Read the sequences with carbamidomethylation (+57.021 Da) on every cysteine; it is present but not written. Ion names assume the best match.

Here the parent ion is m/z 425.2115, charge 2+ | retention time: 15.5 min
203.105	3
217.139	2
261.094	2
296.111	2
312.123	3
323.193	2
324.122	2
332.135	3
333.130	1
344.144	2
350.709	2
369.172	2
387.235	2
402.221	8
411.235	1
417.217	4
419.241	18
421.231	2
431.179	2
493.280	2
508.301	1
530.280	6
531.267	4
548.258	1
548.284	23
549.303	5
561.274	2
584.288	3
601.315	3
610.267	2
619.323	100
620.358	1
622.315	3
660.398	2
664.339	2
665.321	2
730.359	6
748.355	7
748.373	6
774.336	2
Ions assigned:
  419.24 y3
  548.28 y4
  619.32 y5
  748.37 y6
  431.18 b4
  402.22 y3-NH3
  530.28 y4-H2O
  531.27 y4-NH3
  601.32 y5-H2O
  730.36 y6-H2O
  203.11 a2
Assignment: TEAEMLR
Confidence: almost certain, 99%
Modifications: none; Molecular formula: C34H60N10O13S; Intensity explained: 73%; Bond coverage: 4 of 6; Protein: DNA-directed RNA polymerase subunit alpha (rpoA, Q57CT2); Residues: 285-291; Species: Brucella abortus; Neutral mass: 848.408 Da; Residues the ladder does not order: M5-R7

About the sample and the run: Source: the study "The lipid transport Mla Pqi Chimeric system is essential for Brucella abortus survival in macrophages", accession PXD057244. Species: Brucella abortus. The sample: material: cell lysate; extract: Strep-tag affinity pull-down of MpcA (MagStrep XT beads). Proteolysis was carried out with trypsin. What were the spectra measured on? timsTOF Pro.